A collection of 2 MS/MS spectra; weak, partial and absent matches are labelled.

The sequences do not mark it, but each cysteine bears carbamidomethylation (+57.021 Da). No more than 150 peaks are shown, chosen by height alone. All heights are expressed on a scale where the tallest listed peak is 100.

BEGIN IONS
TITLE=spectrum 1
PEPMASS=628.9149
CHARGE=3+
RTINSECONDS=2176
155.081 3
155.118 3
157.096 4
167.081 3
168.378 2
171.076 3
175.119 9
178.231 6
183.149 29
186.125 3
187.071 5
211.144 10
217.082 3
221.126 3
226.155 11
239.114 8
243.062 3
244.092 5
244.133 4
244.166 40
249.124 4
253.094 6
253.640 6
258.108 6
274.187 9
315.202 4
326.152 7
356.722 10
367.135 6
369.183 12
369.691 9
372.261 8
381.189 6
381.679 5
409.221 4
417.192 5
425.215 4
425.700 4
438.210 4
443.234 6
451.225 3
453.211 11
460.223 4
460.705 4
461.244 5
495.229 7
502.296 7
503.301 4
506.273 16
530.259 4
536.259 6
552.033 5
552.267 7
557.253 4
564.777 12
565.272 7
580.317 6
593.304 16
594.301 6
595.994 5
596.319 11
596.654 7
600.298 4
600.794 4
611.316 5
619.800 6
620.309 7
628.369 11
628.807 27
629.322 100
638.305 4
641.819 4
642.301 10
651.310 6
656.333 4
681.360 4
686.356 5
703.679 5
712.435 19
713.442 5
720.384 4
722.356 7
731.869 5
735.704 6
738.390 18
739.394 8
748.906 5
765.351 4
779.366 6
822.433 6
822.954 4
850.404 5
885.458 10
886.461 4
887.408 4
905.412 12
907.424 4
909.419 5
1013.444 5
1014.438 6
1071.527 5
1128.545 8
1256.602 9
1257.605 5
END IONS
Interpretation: THSTSS(+79.97)SIGS(+79.97)GESPFSR with an M+1 precursor 25%; alternatively THSTSSS(+79.97)IGS(+79.97)GESPFSR with an M+1 precursor 20%; alternatively THSTS(+79.97)SSIGS(+79.97)GESPFSR with an M+1 precursor 15%; alternatively THST(+79.97)SSSIGS(+79.97)GESPFSR with an M+1 precursor 15%
The doubt is over which residue is modified.
Fragment assignments, assuming the first:
175.119 y1
409.221 y3
506.273 y4
253.640 y4++
593.304 y5
722.356 y6
779.366 y7
239.114 b2
326.152 b3
381.189 y7-H2O++
381.679 y7-NH3++
905.412 y9-H3PO4
453.211 y9-H3PO4++

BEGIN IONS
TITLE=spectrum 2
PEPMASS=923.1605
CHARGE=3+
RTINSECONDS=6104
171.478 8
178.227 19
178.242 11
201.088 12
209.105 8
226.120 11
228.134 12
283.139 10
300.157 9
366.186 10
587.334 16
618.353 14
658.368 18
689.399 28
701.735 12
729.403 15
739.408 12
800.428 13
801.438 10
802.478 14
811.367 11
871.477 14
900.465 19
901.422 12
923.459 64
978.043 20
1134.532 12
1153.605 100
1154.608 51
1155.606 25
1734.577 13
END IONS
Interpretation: ETSLLAVPGALS(+79.97)PLAIPNAAAAAAAAAAGR with an M+1 precursor 45%; alternatively ETS(+79.97)LLAVPGALSPLAIPNAAAAAAAAAAGR with an M+1 precursor 10%
The doubt is over which residue is modified.
Fragment assignments, assuming the first:
587.334 y7
658.368 y8
729.403 y9
800.428 y10
871.477 y11
1153.605 y14
978.043 y23-H3PO4++
226.120 internal PGA
283.139 internal PNA
801.438 y10 M+1
1154.608 y14 M+1
1155.606 y14 M+2

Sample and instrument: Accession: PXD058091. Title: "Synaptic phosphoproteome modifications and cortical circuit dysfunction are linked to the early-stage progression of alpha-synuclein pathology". Species of origin: Mus musculus. The proteins underwent trypsin digestion. Instrument: Orbitrap Fusion Lumos (fragmentation by HCD).